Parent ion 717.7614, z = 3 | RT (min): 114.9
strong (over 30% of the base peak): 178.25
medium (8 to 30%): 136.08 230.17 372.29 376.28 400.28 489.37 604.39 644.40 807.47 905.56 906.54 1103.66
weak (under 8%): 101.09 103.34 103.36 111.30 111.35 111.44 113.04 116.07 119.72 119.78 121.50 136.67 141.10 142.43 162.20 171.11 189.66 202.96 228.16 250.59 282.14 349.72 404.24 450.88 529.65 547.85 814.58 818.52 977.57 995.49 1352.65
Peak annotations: 644.40 [b4], 807.47 [b5], 489.37 [y2], 136.08 [immonium Y], 400.28 [b2], 230.17 [cleaved tag], 1103.66 [y8], 906.54 [b6], 604.39 [y3], 376.28 [y1], 905.56 [y6], 372.29 [a2], 977.57 [b7], 171.11 [int. VA], 818.52 [y5]
Possible sequences: {"(tmt)-GIPFYVAAPTSTIDLK(tmt)": "99%"}
Elemental formula: C96[13C]8H165N19[15N]2O27; Mass error: +10.7 ppm; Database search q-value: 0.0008; Protein: Methylthioribose-1-phosphate isomerase (mtnA, B8FRM1); Protein's organism: Desulfitobacterium hafniense; Observed mass: 2150.262 Da; Order taken from the database: G1-I2, P3-F4, P9-T10, T12-I13

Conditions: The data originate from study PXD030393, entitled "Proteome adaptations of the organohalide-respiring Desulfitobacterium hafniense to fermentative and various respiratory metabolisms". The specimen is from Desulfitobacterium hafniense DCB-2. Sample details: strain: DCB-2; material: cells; extract: OFF-Gel peptide fraction; fraction: 05. The proteins underwent trypsin digestion. Precursors were fragmented using HCD; instrument: Orbitrap Fusion Lumos.